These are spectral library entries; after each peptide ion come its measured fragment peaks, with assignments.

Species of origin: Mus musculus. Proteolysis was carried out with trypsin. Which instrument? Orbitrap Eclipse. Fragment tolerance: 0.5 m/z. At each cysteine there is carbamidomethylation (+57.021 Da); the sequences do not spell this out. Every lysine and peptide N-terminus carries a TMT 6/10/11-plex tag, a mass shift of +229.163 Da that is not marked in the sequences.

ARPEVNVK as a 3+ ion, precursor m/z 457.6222
214.2	23	?
218.1	33	?
219.3	41	?
220.2	27	?
222.2	79	?
227.0	31	?
229.3	89	b2²⁺
230.1	302	?
247.3	25	?
248.2	238	?
249.2	25	?
269.2	67	?
277.8	57	b3²⁺
301.2	77	b1
321.6	68	?
328.3	145	?
338.3	185	?
342.2	132	b4²⁺
360.5	56	?
362.0	71	?
376.2	326	y1
377.5	96	?
440.2	293	?
441.2	146	?
449.0	195	b6²⁺ or y6-H2O²⁺
452.3	404	?
475.4	152	y2
507.0	359	?
513.3	98	?
521.0	203	?
571.4	128	y3-H2O
584.4	126	?
589.4	250	y3
598.7	144	?
600.3	174	?
606.7	112	?
607.6	999	?
609.0	695	?
666.3	302	?
667.4	124	?
688.5	132	y4
730.2	24	?
737.5	21	?
739.4	22	?
757.3	25	?
765.5	82	?
766.4	37	?
799.5	34	y5-H2O
817.4	23	y5
868.6	37	?
879.4	46	?
896.5	57	b6
914.5	60	y6
915.5	28	y6 M+1
967.5	85	?
978.6	33	b7-NH3
995.6	27	b7
1013.5	35	?
1054.5	33	?
1056.5	106	?
1057.5	45	?
1058.8	25	?
1062.6	89	?
1063.7	38	?
Match probability: 99%

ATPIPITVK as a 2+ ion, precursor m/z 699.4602
211.3	68	?
230.2	451	?
231.0	16	?
248.2	17	?
272.6	21	?
273.2	153	a1
294.3	56	?
300.6	29	?
301.3	383	b1
302.1	26	?
312.2	80	?
330.4	30	?
358.3	175	y1-H2O
374.3	156	a2
376.3	365	y1
384.3	61	b2-H2O
393.6	84	?
402.3	547	b2
403.2	27	b2 M+1
437.3	54	?
455.3	94	?
475.4	147	y2
481.3	58	b3-H2O
499.3	31	b3
522.5	17	?
540.4	27	y8-H2O²⁺
549.3	21	y8²⁺
576.4	329	y3
584.5	233	a4
612.4	454	b4
613.5	27	b4 M+1
628.4	27	?
629.4	37	?
630.5	21	?
632.4	25	?
677.5	115	?
689.5	33	y4
690.5	123	precursor-H2O²⁺
701.6	20	?
709.4	20	?
742.5	22	?
768.6	39	y5-H2O
786.6	999	y5
788.2	25	?
794.5	46	a6
822.5	76	b6
899.7	67	y6
905.6	25	b7-H2O
923.6	68	b7
978.7	16	y7-H2O
996.1	20	?
996.7	393	y7
997.8	39	y7 M+1
1004.7	21	b8-H2O
1022.6	43	b8
1097.7	110	y8
1168.7	58	?
1196.8	17	?
1222.8	25	?
1239.8	87	?
1240.8	202	?
1241.8	57	?
1242.8	87	?
1243.9	126	?
Match probability: 99%

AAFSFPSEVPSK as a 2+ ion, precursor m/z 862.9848
217.2	34	?
219.3	29	?
221.3	15	?
229.2	41	?
230.2	664	?
231.1	24	?
245.2	19	?
248.2	33	?
273.2	211	a1
288.1	26	?
296.1	92	?
301.2	391	b1
302.1	37	?
314.2	124	?
344.3	135	a2
372.3	481	b2
376.3	237	y1
385.3	70	?
403.2	48	?
405.2	49	?
406.3	40	?
413.2	49	?
461.1	22	?
463.3	73	y2
473.3	21	?
491.4	160	a3
492.3	23	?
519.3	390	b3
520.3	40	b3 M+1
530.3	28	?
542.4	41	y3-H2O
560.4	999	y3
561.7	66	?
578.3	121	a4
588.3	129	b4-H2O
606.3	554	b4
607.4	42	b4 M+1
659.4	140	y4
660.3	26	y4 M+1
707.5	52	?
725.5	228	a5
735.4	118	b5-H2O
753.6	322	?
770.5	21	y5-H2O
788.4	38	y5
817.4	17	?
850.4	17	b6
875.4	37	y6
885.5	19	?
909.4	20	?
937.4	50	b7
954.6	18	y7-H2O
972.5	251	y7
973.5	37	y7 M+1
1038.5	82	a8
1048.5	54	b8-H2O
1049.7	16	b8-H2O M+1
1066.5	225	b8
1067.5	21	b8 M+1
1119.6	26	y8
1137.6	25	a9
1165.6	90	b9
1206.6	24	y9
1353.7	18	?
Match probability: 99%

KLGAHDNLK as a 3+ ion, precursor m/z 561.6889
230.2	353	?
231.2	73	?
248.2	36	?
280.3	50	?
294.4	70	b1²⁺
337.0	52	?
350.8	45	?
359.4	70	?
376.3	205	y1
377.3	44	y1 M+1
379.3	185	b3²⁺
400.9	167	?
414.9	167	b4²⁺
428.4	144	y5²⁺
432.3	32	?
469.4	201	?
470.0	60	?
483.6	198	b5²⁺
489.6	133	y2
492.4	80	y7²⁺
504.9	63	?
509.9	70	?
529.7	164	?
541.1	524	b6²⁺
556.1	346	precursor-H2O³⁺
587.5	110	b1
598.1	311	b7²⁺
603.4	305	y3
604.6	91	y3 M+1
640.2	56	?
640.9	36	?
654.6	119	b8²⁺
663.4	47	?
700.6	59	b2
718.7	323	y4
727.8	80	?
755.1	161	?
756.1	127	?
757.5	78	b3
763.4	390	?
764.2	999	?
765.2	680	?
800.6	64	?
828.6	86	b4
829.5	31	b4 M+1
835.3	42	?
855.5	70	y5
856.4	30	y5 M+1
924.4	32	?
925.5	52	?
926.5	49	?
964.5	40	?
965.5	91	b5 or y7-H2O
966.5	43	?
967.5	85	?
968.6	54	?
983.6	75	y7
1096.6	46	y8
1368.7	56	?
1369.8	32	?
1370.7	47	?
1372.8	59	?
1373.7	37	?
1374.8	36	?
Match probability: 99%